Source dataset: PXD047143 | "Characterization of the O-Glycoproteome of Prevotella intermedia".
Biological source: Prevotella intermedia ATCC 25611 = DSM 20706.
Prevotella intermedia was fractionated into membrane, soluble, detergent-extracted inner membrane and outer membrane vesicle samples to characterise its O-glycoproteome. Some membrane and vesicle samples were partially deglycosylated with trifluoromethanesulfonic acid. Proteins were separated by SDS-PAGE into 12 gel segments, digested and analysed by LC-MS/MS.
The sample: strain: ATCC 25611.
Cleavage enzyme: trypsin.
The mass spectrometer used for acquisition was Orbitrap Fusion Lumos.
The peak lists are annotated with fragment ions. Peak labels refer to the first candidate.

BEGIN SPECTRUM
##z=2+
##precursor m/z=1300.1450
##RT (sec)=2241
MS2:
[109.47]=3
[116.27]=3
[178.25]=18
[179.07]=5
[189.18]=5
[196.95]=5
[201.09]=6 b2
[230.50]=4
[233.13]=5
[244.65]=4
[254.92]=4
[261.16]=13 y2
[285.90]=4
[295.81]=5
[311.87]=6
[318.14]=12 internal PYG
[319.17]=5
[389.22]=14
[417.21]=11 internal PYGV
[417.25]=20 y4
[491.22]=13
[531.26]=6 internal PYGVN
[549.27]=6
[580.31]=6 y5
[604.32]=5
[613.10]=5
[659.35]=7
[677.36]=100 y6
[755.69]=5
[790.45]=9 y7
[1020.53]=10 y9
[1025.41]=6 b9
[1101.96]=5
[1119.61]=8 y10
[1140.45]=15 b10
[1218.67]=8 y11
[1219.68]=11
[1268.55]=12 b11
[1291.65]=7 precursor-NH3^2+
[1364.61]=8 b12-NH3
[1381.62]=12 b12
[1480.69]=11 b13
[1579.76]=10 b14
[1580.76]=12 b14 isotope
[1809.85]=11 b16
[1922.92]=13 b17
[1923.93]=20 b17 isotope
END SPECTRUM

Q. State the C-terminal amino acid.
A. Lysine (K).

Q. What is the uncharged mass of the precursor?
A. In daltons, 2598.275, from (m/z − 1.00728) × 2.

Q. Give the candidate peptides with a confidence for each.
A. {"AEIESDDQHDKIVVTEIPYGVNK": 0.99}

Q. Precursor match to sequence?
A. Compared with the calculated m/z (1300.1479), the error amounts to -2.3 ppm.

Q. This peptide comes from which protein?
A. DNA gyrase subunit A (gyrA, A0A2D3LLD3), residues 250 to 272; it is shared, with other genes numbering 1.